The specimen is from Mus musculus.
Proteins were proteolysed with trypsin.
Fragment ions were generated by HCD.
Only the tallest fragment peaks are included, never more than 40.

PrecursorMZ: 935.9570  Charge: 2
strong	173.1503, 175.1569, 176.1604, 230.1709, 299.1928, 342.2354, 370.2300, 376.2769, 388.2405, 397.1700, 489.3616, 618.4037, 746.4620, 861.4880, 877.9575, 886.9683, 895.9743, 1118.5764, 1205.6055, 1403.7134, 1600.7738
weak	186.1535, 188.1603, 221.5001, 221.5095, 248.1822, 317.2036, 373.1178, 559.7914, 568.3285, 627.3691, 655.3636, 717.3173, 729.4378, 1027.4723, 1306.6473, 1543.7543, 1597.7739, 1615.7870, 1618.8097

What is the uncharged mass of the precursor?
1869.899 Da; that is (m/z − 1.00728) times 2.

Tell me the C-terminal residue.
Lysine, symbol K.

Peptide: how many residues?
A total of 12 residues.

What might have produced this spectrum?
(tmt)-S(ph)APTSPC(cam)DQELK(tmt)
Reliability: 99%

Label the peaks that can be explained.
| m/z | ion |
|---|---|
| 230.17 | tag ion |
| 370.23 | b2-H3PO4 |
| 373.12 | PC(cam)D internal |
| 376.28 | y1 |
| 397.17 | b1 |
| 489.36 | y2 |
| 559.79 | y7++ |
| 568.33 | b4-H3PO4 |
| 618.40 | y3 |
| 655.36 | b5-H3PO4 |
| 729.44 | y4-NH3 |
| 746.46 | y4 |
| 861.49 | y5 |
| 886.97 | precursor-H3PO4++ |
| 1027.47 | b8-H3PO4 |
| 1118.58 | y7 |
| 1205.61 | y8 |
| 1306.65 | y9 |
| 1403.71 | y10 |

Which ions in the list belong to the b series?
b1.

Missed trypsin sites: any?
Missed cleavages: none.

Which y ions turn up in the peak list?
y1, y2, y3, y4, y5, y7, y8, y9 and y10.